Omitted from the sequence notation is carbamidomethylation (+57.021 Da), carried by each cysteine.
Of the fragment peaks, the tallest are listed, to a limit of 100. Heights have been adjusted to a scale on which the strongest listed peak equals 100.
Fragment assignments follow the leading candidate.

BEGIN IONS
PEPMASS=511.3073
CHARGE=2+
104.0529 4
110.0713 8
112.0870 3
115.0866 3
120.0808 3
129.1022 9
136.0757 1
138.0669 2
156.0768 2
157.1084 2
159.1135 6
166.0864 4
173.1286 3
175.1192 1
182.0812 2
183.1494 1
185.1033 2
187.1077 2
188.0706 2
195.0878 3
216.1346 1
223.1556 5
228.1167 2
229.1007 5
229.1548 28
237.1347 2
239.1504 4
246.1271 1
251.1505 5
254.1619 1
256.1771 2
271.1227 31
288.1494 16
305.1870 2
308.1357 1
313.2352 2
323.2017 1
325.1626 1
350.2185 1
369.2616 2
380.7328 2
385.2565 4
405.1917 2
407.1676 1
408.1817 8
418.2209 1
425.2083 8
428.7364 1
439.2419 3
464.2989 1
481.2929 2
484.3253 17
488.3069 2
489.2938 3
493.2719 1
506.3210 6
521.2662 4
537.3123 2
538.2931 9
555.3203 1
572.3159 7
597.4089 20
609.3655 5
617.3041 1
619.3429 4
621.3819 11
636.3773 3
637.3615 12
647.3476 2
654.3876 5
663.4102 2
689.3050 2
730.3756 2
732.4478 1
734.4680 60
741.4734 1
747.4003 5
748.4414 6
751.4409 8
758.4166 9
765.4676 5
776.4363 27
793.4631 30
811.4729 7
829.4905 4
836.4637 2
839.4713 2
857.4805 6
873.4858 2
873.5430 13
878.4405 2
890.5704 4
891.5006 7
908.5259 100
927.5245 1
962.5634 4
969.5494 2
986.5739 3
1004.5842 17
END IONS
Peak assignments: 104.05: imm M; 110.07: imm H; 112.09: imm R-NH3; 223.16: int(HI-CO); 229.15: y2; 251.15: int(HI); 254.16: int(RP); 256.18: int(VR); 271.12: b2-NH3; 288.15: b2; 350.22: int(HIV); 369.26: int(IVR); 385.26: y3; 408.18: b3-NH3; 425.21: b3; 484.33: y4; 506.32: int(RHIV); 521.27: b4-NH3; 538.29: b4; 597.41: y5; 609.37: a5; 637.36: b5; 734.47: y6; 765.47: a6; 776.44: b6-NH3; 793.46: b6; 873.49: b7-NH3; 873.54: y7-NH3; 890.57: y7
Candidates:
#1 MRHIVRPL, 99%
Molecular formula: C45H80N16O9S | Monoisotopic mass: 1020.6015 Da | Error: -1.4 ppm | Share of listed intensity explained: 52% | Backbone bonds with an ion: 6 of 7 | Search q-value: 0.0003 | Source protein: Putative H/ACA ribonucleoprotein complex subunit 4 (dkc-1, O17919) | Position in protein: 270-277 | Protein's organism: Caenorhabditis elegans | Order not shown by the fragments: P7-L8

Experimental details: Sample origin: Caenorhabditis elegans. The sample: strain: syp-4::ha(ie29); gfp::cosa-1(meIs8); genotype: HA-tagged SYP-4, GFP-tagged COSA-1; material: meiotic nuclei from germline; time: young adult (48 hours after L1); medium: peptone-enriched nematode growth medium with E. coli OP50; treatment: bait: anti-HA antibody (SYP-4::HA); extract: anti-HA immunoprecipitation, in-gel digestion. The peptides come from proteins digested with chymotrypsin.